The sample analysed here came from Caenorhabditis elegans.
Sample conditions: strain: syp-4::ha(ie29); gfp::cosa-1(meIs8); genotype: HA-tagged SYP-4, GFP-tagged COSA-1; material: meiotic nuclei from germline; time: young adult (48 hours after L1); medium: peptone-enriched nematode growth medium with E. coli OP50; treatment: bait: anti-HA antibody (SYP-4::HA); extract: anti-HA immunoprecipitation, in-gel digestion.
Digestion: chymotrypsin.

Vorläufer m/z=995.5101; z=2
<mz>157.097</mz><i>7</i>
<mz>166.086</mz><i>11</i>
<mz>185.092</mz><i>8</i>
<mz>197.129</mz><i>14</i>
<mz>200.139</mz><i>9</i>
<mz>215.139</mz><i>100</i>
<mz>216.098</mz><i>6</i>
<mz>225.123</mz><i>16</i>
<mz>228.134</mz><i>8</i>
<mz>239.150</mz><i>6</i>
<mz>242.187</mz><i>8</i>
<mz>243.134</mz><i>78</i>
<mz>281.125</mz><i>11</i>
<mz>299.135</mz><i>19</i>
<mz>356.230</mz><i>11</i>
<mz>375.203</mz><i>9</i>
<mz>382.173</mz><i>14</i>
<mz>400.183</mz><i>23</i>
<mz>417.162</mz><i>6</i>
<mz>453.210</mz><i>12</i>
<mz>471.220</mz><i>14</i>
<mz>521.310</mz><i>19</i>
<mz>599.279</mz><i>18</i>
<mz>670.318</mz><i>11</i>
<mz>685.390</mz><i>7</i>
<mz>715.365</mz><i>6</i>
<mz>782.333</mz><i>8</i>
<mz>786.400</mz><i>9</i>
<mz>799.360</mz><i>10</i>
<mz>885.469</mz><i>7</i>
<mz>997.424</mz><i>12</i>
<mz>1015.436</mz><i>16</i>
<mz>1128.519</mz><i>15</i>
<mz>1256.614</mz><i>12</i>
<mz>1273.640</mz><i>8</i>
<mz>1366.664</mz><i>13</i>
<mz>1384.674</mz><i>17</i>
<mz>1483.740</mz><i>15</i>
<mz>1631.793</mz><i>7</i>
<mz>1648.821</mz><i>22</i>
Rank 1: EIVPSNTAQAESEIKQVF
ID confidence: low
Annotated peaks: 157.10 -> internal-PS-CO, 166.09 -> y1, 185.09 -> internal-PS, 197.13 -> internal-VP, 200.14 -> internal-QV-CO, 215.14 -> a2, 216.10 -> internal-NT, 225.12 -> b2-H2O, 228.13 -> internal-QV, 242.19 -> internal-IK, 243.13 -> b2, 281.13 -> internal-PSN-H2O, 299.14 -> internal-PSN, 356.23 -> internal-KQV, 375.20 -> y3-H2O, 400.18 -> internal-PSNT, 417.16 -> internal-AESE, 471.22 -> internal-PSNTA, 521.31 -> y4, 599.28 -> internal-PSNTAQ, 1631.79 -> y15-NH3, 1648.82 -> y15